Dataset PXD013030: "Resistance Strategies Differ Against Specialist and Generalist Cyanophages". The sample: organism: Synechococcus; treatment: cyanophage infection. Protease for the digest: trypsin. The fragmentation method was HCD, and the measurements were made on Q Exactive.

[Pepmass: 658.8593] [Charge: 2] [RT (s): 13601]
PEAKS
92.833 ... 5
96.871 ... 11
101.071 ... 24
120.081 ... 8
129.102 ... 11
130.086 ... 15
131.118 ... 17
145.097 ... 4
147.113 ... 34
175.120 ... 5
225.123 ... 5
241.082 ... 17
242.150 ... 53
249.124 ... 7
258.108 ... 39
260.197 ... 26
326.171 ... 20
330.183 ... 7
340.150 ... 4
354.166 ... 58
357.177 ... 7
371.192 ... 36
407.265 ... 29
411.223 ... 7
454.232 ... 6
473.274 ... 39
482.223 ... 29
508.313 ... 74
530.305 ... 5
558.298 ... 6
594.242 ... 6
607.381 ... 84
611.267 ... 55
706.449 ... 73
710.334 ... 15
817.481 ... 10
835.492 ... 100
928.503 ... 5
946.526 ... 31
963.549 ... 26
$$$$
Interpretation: (pyro)-QELQEVVTFLK - 0.99
Modified residues: cyclisation to pyroglutamate on the N-terminus
Elemental formula: C61H97N13O19
Calculated monoisotopic mass: 1315.7024 Da
Bonds covered: 9 of 10
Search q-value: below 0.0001
Identified fragments: [(835.49, "y(7)"), (607.38, "y(5)"), (508.31, "y(4)"), (706.45, "y(6)"), (354.17, "b(3)"), (611.27, "b(5)"), (242.15, "int LQ"), (258.11, "int QE"), (473.27, "y(8)-18^2"), (371.19, "int ELQ"), (147.11, "y(1)"), (946.53, "y(8)-17"), (482.22, "b(4)"), (407.27, "y(3)"), (260.20, "y(2)"), (963.55, "y(8)"), (101.07, "Imm-Q"), (326.17, "a(3)"), (241.08, "b(2)"), (130.09, "y(1)-17"), (710.33, "b(6)"), (129.10, "y(1)-18"), (817.48, "y(7)-18"), (120.08, "Imm-F"), (249.12, "int TF"), (357.18, "int QEV"), (594.24, "b(5)-17"), (454.23, "a(4)"), (530.31, "y(9)-17^2")]